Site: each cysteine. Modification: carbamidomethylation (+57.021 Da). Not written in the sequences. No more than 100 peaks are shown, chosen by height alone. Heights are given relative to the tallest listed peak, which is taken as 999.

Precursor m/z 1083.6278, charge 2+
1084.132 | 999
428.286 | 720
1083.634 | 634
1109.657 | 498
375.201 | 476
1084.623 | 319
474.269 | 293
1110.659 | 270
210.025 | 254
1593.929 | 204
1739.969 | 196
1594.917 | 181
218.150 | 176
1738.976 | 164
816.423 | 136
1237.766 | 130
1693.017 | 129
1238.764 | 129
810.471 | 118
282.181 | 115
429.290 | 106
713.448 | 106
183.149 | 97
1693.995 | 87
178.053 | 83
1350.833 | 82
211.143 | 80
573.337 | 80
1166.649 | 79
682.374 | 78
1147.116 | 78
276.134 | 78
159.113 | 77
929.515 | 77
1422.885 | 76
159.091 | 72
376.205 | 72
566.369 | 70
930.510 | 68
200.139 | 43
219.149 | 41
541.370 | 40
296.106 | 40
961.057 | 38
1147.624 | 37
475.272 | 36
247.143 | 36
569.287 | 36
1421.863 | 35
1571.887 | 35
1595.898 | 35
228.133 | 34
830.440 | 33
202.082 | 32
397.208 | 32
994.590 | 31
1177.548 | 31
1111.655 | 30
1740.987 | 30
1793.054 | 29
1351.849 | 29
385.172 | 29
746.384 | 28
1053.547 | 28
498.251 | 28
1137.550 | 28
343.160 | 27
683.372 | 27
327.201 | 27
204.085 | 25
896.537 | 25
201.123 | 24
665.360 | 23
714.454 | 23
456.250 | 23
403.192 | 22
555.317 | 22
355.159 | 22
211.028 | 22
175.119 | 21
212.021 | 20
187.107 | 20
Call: VFQVVGDALKPALDTALPIAK
Confidence in the match: 0.99
Modifications: none; Molecular formula: C101H168N24O28; Theoretical neutral mass: 2165.2460 Da; Intensity explained: 73%; Bonds covered: 12 of 20; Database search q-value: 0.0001; Residues whose order the peaks leave open: V1-F2, G6-D7, P11-D14, T15-A16, P18-I19, A20-K21
Ions assigned: internal LP-CO 183.149 | y2-H2O+ 200.139 | y2-NH3+ 201.123 | internal LP 211.143 | y2+ 218.150 | a2+ 219.149 | internal QV 228.133 | b2+ 247.143 | internal FQ 276.134 | internal PAL 282.181 | internal QVV 327.201 | internal VGDA 343.160 | b3+ 375.201 | b3+ iso1 376.205 | internal PALD 397.208 | y4+ 428.286 | y4+ iso1 429.290 | b4+ 474.269 | b4+ iso1 475.272 | internal PALDT 498.251 | y5+ 541.370 | b5+ 573.337 | y7+ 713.448 | y7+ iso1 714.454 | y8-H2O+ 810.471 | b8+ 816.423 | y18++ 896.537 | b9+ 929.515 | y10-H2O+ 994.590 | prec++ 1083.634 | prec++ iso1 1084.132 | y11+ 1109.657 | y11+ iso1 1110.659 | y11+ iso2 1111.655 | y12+ 1237.766 | y12+ iso1 1238.764 | y13+ 1350.833 | y14+ 1421.863 | y16+ 1593.929 | b17+ 1738.976 | b17+ iso1 1739.969 | b17+ iso2 1740.987

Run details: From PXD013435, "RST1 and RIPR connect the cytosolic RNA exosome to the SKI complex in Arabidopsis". The sample under study is from Arabidopsis thaliana. Sample details: strain: Col-0; material: flower buds. The peptides result from digestion with trypsin. For these measurements the instrument was Q Exactive.